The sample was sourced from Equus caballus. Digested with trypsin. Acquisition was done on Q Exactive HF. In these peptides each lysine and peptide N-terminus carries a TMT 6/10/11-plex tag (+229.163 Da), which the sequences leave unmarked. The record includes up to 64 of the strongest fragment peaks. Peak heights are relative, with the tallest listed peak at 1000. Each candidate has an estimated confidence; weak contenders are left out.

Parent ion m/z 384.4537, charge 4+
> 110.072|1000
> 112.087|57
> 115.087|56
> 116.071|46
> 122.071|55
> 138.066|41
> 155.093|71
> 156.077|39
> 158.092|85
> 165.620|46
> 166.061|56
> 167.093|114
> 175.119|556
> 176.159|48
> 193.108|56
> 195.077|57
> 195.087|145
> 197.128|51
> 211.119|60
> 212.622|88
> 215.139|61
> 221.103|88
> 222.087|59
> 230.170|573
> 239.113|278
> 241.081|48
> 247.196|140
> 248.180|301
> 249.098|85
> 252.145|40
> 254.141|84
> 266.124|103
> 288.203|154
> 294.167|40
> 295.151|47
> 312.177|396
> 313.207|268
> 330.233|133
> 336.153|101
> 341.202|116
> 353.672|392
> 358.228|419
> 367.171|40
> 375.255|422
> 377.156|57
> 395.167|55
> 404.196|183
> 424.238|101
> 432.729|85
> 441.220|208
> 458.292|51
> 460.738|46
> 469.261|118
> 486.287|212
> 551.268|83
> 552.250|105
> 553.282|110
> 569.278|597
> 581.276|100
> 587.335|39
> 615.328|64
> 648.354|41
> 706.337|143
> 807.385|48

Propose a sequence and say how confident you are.
- QQELTHQEHR (0.99)

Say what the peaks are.
110.072 immonium H; 569.278 y4; 230.170 tag ion; 175.119 y1; 358.228 b1; 312.177 y2; 353.672 y5++; 239.113 internal TH; 486.287 b2; 441.220 y3; 404.196 y6++; 706.337 y5; 330.233 a1; 469.261 b2-NH3; 552.250 y4-NH3; 266.124 internal HQ; 221.103 internal TH-H2O; 158.092 y1-NH3; 551.268 y4-H2O; 615.328 b3; 215.139 internal LT; 211.119 internal TH-CO; 377.156 internal HQE-H2O; 112.087 immonium R-NH3; 395.167 internal HQE; 458.292 a2; 197.128 internal LT-H2O; 807.385 y6; 295.151 y2-NH3; 460.738 y7++; 294.167 y2-H2O; 367.171 internal THQ; 587.335 a3